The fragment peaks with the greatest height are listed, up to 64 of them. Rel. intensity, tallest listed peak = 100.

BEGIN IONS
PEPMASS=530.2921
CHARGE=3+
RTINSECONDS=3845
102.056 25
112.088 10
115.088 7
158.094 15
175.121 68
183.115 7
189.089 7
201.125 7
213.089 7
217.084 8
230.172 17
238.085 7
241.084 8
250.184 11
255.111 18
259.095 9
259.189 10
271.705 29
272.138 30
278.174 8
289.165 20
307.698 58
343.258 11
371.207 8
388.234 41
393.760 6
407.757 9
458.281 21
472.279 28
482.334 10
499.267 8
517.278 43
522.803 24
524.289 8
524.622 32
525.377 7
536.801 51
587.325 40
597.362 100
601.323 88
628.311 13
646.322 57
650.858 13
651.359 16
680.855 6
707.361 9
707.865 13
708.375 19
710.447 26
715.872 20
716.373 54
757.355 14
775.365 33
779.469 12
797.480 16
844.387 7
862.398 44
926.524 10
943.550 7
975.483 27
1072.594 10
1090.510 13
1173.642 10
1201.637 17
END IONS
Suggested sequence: (tmt)-IRDLSEEEVNR
How sure: confident, 99%
Modifications: a TMT 6/10/11-plex tag on the N-terminus | Chemical formula: C63[13C]4H114N19[15N]O24 | Calculated monoisotopic mass: 1587.8419 Da | Matched intensity: 77% | Cleavages seen: 10 of 10 | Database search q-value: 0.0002 | Protein match: Small ribosomal subunit protein uS13 (rpsM, B8G1Z1) | Taxon: Desulfitobacterium hafniense
Annotation:
ion	m/z
y1	175.121
y2	289.165
y3	388.234
y4	517.278
y5	646.322
y6	775.365
y7	862.398
y8	975.483
y9	1090.510
b1	343.258
b2^2	250.184
b3^2	307.698
b5^2	407.757
b6	943.550
b6^2	472.279
b7	1072.594
b7^2	536.801
b8	1201.637
b8^2	601.323
b9^2	650.858
y1-NH3	158.094
y2-NH3	272.138
y3-NH3	371.207
y4-H2O	499.267
y5-H2O	628.311
y6-H2O	757.355
y7-H2O	844.387
b2-NH3	482.334
b3-NH3	597.362
b4-NH3	710.447
b5-NH3	797.480
b6-NH3	926.524
a8	1173.642
precursor-H2O^3	524.289
precursor-NH3^3	524.622
internal LS-H2O	183.115
internal SE-CO	189.089
internal LS	201.125
internal SE	217.084
internal EE-H2O	241.084
internal EE	259.095
imm E	102.056
imm R-NH3	112.088
intact tag	230.172
b9^2 isotope	651.359

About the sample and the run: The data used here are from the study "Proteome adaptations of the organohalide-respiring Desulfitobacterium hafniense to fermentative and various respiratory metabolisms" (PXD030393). The material is from Desulfitobacterium hafniense DCB-2. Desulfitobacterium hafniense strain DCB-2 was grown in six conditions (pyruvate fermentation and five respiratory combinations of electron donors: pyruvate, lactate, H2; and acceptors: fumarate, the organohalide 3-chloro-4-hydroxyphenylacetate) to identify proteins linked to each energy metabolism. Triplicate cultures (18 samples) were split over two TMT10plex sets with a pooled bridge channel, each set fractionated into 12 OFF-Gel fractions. Experimental condition: strain: DCB-2; material: cells; extract: OFF-Gel peptide fraction; fraction: 01. Digestion was done with trypsin. These are HCD spectra acquired on Orbitrap Fusion Lumos.